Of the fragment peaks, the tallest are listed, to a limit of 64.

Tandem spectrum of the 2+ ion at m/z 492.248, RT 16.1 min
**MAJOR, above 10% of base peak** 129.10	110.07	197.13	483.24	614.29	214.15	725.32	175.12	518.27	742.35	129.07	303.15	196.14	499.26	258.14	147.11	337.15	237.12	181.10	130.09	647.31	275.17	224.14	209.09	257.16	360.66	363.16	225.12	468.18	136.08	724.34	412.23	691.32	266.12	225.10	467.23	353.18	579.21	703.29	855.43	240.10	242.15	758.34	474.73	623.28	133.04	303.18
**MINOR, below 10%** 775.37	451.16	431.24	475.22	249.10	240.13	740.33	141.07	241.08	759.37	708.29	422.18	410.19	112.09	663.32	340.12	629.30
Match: QLQDSHQK, high, 99%
Mods: none; Monoisotopic mass: 982.4832 Da; Bond coverage: 7 of 7; Precursor neutral mass: 982.481 Da; Cleavage: one end was not made by the enzyme
Annotation: imm H (110.07); y1-H2O (129.10); y1-NH3 (130.09); y1 (147.11); a2 (214.15); b2-H2O (224.14); internal SH (225.10); b2-NH3 (225.12); b2 (242.15); y2-H2O (257.16); y2-NH3 (258.14); internal HQ (266.12); y2 (275.17); internal DSH (340.12); b3-NH3 (353.18); y6-NH3²⁺ (363.16); b7-H2O²⁺ (410.19); y3 (412.23); b4-H2O (467.23); internal QDSH (468.18); prec-H2O²⁺ (483.24); y4 (499.26); y5 (614.29); b6-H2O (691.32); y6-H2O (724.34); y6-NH3 (725.32); y6 (742.35); y7 (855.43)

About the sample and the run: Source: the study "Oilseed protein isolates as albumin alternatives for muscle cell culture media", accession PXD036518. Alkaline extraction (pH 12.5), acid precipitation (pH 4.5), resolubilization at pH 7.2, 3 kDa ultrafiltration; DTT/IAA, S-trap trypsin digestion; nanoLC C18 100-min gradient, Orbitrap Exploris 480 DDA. Sample details: organism: Glycine max; material: soybean protein isolate; extract: alkaline extraction, acid precipitation, soluble at pH 7.2, ultrafiltration 3 kDa. Proteins were proteolysed with trypsin. Setup: Orbitrap Exploris 480, HCD.